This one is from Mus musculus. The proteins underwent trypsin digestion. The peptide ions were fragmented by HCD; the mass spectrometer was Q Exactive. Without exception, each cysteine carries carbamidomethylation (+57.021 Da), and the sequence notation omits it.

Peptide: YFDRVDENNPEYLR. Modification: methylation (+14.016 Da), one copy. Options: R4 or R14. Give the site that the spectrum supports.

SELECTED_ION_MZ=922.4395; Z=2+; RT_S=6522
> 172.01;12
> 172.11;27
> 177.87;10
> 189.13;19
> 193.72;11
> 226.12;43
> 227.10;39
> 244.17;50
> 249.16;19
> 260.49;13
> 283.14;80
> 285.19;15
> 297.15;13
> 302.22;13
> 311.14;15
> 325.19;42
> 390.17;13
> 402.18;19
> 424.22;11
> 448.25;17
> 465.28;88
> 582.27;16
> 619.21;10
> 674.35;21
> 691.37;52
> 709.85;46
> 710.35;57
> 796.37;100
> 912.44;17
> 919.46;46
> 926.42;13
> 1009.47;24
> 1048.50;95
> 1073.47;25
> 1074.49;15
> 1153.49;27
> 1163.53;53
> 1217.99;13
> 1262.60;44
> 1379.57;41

The modification is on R14: YFDRVDENNPEYLR[Methyl]. Ion(s) y3 at 465.28, b6 at 796.37 and y8 at 1048.50: match for R14, no match for R4.

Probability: 0.90
Marked peaks: 189.13 is y1, 302.22 is y2, 465.28 is y3, 691.37 is y5, 919.46 is y7, 1048.50 is y8, 1163.53 is y9, 1262.60 is y10, 709.85 is y11^2+, 311.14 is b2, 582.27 is b4, 796.37 is b6, 1153.49 is b9, 1379.57 is b11, 172.11 is y1-17, 285.19 is y2-17, 448.25 is y3-17, 674.35 is y5-17, 283.14 is a2, 227.10 is internal-PE, 390.17 is internal-PEY, 710.35 is y11^2+ isotope